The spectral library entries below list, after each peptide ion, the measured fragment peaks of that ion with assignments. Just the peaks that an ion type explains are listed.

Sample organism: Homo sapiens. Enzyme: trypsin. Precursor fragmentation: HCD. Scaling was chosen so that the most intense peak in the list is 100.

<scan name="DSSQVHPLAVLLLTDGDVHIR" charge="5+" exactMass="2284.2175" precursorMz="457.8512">
<m_z>101.072 110.072 175.072 175.119 185.129 185.165 187.108 187.144 189.087 197.129 199.181 203.067 213.135 213.161 215.104 215.139 217.082 227.175 262.669 282.181 288.083 288.204 348.693 389.131 397.202 406.207 425.263 447.725 452.225 468.233 504.268 513.273 517.767 524.332 560.811 561.314 639.359 654.286 696.378 811.406 864.424 912.456 935.458 1006.529 1034.527 1147.609</m_z>
<rel>7 32 38 50 5 8 22 25 19 20 39 20 23 5 7 30 28 19 23 7 7 37 50 7 7 44 65 29 6 14 25 24 7 55 15 16 19 27 88 77 7 42 83 6 100 31</rel>
<ion>"imm(Q)" "imm(H)" "a(2)" "y(1)" "int LA" "int VL-CO" "int DV-CO" "int LT-CO" "int TD-CO" "int LT-H2O" "int LL-CO" "b(2)" "y(3)^2+" "int VL" "int DV" "int LT" "int TD" "int LL" "y(4)^2+" "int PLA" "int DGD" "y(2)" "y(6)^2+" "int TDGD" "y(7)-H2O^2+" "y(7)^2+" "y(3)" "y(8)-H2O^2+" "int SQVH" "b(9)^2+" "y(9)-H2O^2+" "y(9)^2+" "b(10)^2+" "y(4)" "y(10)-H2O^2+" "y(10)-H2O^2+ isotope" "y(5)" "b(6)" "y(6)" "y(7)" "b(8)" "y(8)" "b(9)" "a(10)" "b(10)" "b(11)"</ion>
</scan>
Assignment confidence: 0.99